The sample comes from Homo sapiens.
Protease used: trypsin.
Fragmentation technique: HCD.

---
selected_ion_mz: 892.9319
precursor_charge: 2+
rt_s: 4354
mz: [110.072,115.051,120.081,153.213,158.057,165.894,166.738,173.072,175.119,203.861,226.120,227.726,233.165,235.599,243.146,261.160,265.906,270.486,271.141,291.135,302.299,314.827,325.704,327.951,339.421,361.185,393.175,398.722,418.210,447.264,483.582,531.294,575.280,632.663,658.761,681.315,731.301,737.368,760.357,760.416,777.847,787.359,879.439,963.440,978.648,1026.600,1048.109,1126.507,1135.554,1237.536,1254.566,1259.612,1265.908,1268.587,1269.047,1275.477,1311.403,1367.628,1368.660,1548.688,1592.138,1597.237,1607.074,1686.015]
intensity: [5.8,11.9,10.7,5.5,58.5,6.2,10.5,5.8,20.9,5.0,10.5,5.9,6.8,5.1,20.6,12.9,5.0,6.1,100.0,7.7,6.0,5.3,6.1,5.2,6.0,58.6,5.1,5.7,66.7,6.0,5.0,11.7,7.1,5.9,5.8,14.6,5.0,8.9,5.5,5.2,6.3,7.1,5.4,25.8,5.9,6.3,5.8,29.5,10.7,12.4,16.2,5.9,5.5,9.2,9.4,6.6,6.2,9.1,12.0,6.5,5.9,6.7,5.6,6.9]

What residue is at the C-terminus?
Arginine (R).

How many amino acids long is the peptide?
A total of 15 residues.

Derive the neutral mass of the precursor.
1783.849 Da, i.e. (m/z − 1.00728) × 2.

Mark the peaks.
- 175.119: y1 +R
- 361.185: y3 +GE
- 575.280: y5 +VD
- 963.440: y9
- 1126.507: y10 +Y
- 1254.566: y11 +Q
- 158.057: b1 +[Carbamyl]-N
- 271.141: b2 +I
- 418.210: b3 +F
- 531.294: b4 +L
- 787.359: y7-18
- 1237.536: y11-17
- 243.146: a2
- 233.165: int. IF-28
- 261.160: int. IF
- 120.081: imm. F

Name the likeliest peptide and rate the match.
1. [Carbamyl]-NIFLQYASTEVDGER | 0.99